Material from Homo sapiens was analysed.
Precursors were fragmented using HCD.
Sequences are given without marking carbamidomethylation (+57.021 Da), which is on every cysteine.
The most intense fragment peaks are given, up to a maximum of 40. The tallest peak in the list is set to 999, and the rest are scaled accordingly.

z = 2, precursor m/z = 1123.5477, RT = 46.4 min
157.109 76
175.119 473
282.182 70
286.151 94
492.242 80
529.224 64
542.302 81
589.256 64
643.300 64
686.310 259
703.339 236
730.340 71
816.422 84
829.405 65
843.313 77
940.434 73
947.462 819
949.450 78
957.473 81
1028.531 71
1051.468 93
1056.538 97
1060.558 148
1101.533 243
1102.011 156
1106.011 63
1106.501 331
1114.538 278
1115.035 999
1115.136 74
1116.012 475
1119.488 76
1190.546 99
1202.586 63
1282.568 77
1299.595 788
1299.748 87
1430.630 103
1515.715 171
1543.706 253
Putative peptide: RESTGAQVQVAGDMLPNSTER (prob. 99%)
Elemental formula: C90H152N30O35S; Monoisotopic mass: 2245.0757 Da; Precursor mass error: +2.3 ppm; Cleavages seen: 9 of 20; Order not fixed by the main ion series: R1-E2, S3-Q7, V8-Q9, A11-D13, P16-N17, S18-E20
Assigned peaks:
175.119	y1
492.242	y4
703.339	y6
816.422	y7
947.462	y8
1190.546	y11
286.151	b2
730.340	b7
957.473	b9
1056.538	b10
157.109	y1-18
589.256	y5-17
686.310	y6-17
1114.538	p-18^2
1115.035	p-17^2
529.224	int(PNSTE)